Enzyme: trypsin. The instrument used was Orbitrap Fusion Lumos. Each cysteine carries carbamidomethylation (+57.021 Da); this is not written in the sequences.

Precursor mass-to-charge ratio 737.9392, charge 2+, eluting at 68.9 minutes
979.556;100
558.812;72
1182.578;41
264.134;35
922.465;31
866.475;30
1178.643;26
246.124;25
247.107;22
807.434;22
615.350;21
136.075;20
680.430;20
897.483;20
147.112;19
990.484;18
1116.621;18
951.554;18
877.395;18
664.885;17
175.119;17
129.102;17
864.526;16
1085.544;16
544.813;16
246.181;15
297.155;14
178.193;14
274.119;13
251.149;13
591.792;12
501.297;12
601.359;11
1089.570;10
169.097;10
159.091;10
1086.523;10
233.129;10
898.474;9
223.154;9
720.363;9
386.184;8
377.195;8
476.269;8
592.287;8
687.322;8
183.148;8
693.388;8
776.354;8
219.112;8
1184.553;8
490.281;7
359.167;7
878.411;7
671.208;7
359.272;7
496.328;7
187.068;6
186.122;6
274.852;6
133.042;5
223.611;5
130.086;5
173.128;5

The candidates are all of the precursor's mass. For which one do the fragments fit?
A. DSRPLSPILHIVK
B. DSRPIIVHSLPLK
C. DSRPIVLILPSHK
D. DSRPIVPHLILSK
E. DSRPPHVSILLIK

Option A.

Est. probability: 99%
Marked peaks: y1 (147.112), y2 (246.181), y3 (359.272), y4 (496.328), y12^2+ (680.430), b3 (359.167), b7^2+ (377.195), b8 (866.475), b9 (979.556), b9^2+ (490.281), b10 (1116.621), b10^2+ (558.812), b11^2+ (615.350), b12^2+ (664.885), y1-H2O (129.102), y1-NH3 (130.086)